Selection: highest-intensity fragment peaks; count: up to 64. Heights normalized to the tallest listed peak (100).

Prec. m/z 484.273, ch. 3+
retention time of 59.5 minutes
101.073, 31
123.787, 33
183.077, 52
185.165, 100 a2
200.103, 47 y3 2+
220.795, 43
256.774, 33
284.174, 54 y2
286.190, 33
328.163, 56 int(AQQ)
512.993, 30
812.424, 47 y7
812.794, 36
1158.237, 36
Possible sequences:
* LVAQQVAQTLDHK - highly likely, 90%
Modifications: none; Chemical formula: C63H107N19O20; Share of listed intensity explained: 48%; From protein: Glycerol-3-phosphate dehydrogenase [NAD(P)+] (gpsA, Q04I82); Measured neutral mass: 1449.797 Da

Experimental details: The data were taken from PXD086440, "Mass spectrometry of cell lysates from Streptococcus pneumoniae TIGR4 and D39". The study's record names Streptococcus pneumoniae TIGR4 and Streptococcus pneumoniae D39. Digestion of the proteins employed trypsin. Spectra from Q Exactive HF, fragmentation method HCD.